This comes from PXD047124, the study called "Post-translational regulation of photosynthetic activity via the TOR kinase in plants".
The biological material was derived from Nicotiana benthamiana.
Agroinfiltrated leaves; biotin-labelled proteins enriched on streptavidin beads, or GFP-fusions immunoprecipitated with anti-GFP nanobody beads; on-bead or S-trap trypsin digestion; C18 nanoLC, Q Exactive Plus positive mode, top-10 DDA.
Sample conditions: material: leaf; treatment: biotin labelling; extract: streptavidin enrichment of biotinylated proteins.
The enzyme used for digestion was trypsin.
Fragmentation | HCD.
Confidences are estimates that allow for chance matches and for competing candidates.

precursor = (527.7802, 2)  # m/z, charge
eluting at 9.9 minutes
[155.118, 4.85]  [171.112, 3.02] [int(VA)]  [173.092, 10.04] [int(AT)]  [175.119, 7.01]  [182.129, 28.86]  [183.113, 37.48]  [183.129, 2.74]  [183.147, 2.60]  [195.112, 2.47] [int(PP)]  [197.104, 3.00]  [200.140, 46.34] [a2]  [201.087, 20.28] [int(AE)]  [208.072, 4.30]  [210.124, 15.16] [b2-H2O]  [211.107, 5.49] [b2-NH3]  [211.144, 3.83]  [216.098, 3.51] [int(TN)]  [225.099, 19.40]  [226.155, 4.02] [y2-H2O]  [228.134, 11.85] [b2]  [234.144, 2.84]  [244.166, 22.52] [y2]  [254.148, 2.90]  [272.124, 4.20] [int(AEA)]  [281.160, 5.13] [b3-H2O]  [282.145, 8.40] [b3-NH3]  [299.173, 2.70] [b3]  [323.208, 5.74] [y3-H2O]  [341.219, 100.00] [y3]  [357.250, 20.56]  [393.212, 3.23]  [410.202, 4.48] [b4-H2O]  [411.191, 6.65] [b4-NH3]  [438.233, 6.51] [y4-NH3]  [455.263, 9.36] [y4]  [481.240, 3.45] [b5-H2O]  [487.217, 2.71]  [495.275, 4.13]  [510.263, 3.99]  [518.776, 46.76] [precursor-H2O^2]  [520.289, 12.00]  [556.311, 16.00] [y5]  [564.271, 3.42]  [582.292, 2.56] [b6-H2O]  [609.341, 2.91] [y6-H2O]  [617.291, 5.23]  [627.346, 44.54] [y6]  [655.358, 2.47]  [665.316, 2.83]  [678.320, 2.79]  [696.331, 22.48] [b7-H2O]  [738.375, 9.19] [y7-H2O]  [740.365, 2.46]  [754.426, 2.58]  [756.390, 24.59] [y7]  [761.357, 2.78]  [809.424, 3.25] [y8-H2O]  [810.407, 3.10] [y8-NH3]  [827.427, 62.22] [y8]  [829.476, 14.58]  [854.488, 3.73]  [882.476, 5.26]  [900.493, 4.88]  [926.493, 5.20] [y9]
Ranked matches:
#1 QVAEATNPPK (prob. 99%)
PTMs: none
Molecular formula: C45H75N13O16
Calculated monoisotopic mass: 1053.5455 Da
Error: +0.4 ppm
Cleavages seen: 8 of 9
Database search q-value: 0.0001
Measured neutral mass: 1053.546 Da
Order not fixed by the main ion series: P9-K10